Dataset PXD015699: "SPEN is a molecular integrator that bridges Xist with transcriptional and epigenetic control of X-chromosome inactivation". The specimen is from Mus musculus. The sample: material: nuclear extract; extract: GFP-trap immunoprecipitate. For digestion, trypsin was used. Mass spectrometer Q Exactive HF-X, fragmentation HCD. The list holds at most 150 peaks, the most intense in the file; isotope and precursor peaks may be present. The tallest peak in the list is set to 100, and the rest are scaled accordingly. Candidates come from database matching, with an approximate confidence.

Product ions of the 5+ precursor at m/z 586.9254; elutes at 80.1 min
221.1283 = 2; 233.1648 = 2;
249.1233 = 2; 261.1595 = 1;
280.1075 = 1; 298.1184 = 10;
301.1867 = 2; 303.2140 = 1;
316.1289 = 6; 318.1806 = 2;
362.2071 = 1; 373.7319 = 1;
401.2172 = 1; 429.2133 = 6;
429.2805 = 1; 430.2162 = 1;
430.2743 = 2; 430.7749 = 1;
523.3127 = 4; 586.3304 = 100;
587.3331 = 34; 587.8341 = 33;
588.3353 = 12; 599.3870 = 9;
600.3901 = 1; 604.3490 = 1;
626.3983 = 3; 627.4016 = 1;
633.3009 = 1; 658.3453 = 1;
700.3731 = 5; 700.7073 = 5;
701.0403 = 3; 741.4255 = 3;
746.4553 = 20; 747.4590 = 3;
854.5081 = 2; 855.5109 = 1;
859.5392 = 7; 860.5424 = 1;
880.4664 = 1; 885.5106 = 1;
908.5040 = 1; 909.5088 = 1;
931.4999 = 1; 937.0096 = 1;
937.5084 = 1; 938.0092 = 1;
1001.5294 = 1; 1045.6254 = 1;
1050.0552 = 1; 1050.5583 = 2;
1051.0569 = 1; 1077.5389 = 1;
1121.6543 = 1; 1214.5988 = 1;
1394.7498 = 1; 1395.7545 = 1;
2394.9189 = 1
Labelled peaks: y2+ +KR (303.2140); y5+ +EPE (658.3453); y7+ +VK (885.5106); y11+ (1394.7498); y14++ +DHI (880.4664); y15++ +I (937.0096); y16++ +E (1001.5294); y17++ +P (1050.0552); y17+++ (700.3731); b2+ +LF (261.1595); b3+ +T (362.2071); b5-H2O+ (604.3490); a2+ (233.1648); y17+++ M+1 (700.7073); y17+++ M+2 (701.0403); y15++ M+1 (937.5084); y15++ M+2 (938.0092); y17++ M+1 (1050.5583); y17++ M+2 (1051.0569); y11+ M+1 (1395.7545)
Suggested sequence: LFTFLPLPEIDHIMQLHVKEPEKR (good)
Error: +0.6 ppm
Explained intensity: 9%
Bonds covered: 10 of 23
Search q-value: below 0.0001
Observed mass: 2929.591 Da